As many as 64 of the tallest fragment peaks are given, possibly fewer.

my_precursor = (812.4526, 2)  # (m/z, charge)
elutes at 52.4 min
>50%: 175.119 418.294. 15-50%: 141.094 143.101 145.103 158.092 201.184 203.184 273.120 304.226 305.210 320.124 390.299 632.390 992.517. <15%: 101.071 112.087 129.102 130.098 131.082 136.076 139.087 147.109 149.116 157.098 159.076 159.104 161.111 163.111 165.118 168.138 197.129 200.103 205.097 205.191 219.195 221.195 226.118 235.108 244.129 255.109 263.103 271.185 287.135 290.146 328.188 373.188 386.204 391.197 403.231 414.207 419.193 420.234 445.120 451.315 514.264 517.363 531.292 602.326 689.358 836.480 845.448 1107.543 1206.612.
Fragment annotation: {"175.12": "y_1", "290.15": "y_2", "403.23": "y_3", "531.29": "y_4", "602.33": "y_5", "689.36": "y_6", "845.45": "y_8", "992.52": "y_9", "1107.54": "y_10", "1206.61": "y_11", "418.29": "b_1", "517.36": "b_2", "632.39": "b_3", "836.48": "b_5", "158.09": "y_1-17", "273.12": "y_2-17", "386.20": "y_3-17", "514.26": "y_4-17", "390.30": "a_1", "129.10": "int. GV-28", "131.08": "int. SA-28", "157.10": "int. GV", "159.08": "int. SA", "200.10": "int. AQ", "205.10": "int. FG", "226.12": "int. GVS-18", "235.11": "int. DF-28", "244.13": "int. GVS", "263.10": "int. DF", "287.14": "int. SAQ", "320.12": "int. DFG", "391.20": "int. FGVS", "419.19": "int. VDFG", "101.07": "Imm-Q", "112.09": "Imm-R-17", "305.21": "cleaved tag"}
Peptide matches: {"[+304.2054]-LVDFGVSAQLDR": "firm"}
PTMs: an iTRAQ 8-plex tag on the N-terminus
Formula: C65[13C]7H118N19[15N]O22
Theoretical neutral mass: 1622.8935 Da
Share of listed intensity explained: 64%
Bond coverage: 11 of 11
Order taken from the database: none

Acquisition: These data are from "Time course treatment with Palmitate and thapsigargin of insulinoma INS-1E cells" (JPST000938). This sample is of Rattus rattus origin. Sample conditions: material: INS-1E insulinoma cells; strain: INS-1E. The digest was prepared with trypsin. Acquisition details: instrument LTQ Orbitrap Velos, fragmentation HCD.